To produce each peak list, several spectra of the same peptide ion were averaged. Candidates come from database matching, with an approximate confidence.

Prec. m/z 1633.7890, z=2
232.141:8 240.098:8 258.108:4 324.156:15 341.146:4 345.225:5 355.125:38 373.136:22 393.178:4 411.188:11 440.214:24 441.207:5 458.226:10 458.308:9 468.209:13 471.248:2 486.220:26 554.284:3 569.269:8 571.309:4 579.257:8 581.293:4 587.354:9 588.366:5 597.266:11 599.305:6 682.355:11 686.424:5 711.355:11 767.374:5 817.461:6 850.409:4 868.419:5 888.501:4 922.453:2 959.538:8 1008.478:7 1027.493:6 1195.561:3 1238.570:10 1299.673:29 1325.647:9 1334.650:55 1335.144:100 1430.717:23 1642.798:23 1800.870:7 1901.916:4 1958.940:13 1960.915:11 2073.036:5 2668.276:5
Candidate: EQDIIPPESWIGTGTPDMPGGEAAMVELLGR
Confidence in the match: 0.99
PTMs: none | Calculated mass: 3265.5635 Da | Cleavages seen: 20 of 30
Annotated peaks: 232.14 y(2) | 345.23 y(3) | 458.31 y(4) | 587.35 y(5) | 686.42 y(6) | 817.46 y(7) | 888.50 y(8) | 959.54 y(9) | 1299.67 y(13) | 1430.72 y(14) | 1642.80 y(16) | 1800.87 y(18) | 1901.92 y(19) | 1958.94 y(20) | 2668.28 y(26) | 1334.65 y(26)++ | 258.11 b(2) | 373.14 b(3) | 486.22 b(4) | 599.31 b(5) | 922.45 b(8) | 1195.56 b(10) | 1325.65 y(26)-H2O++ | 240.10 b(2)-H2O | 355.13 b(3)-H2O | 468.21 b(4)-H2O | 581.29 b(5)-H2O | 458.23 a(4) | 571.31 a(5) | 324.16 int PPE | 341.15 int PGGE | 411.19 int PPES | 597.27 int PPESW | 588.37 y(5) iso1 | 1335.14 y(26)++ iso1

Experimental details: The sample derives from Escherichia coli. Fragmentation = HCD.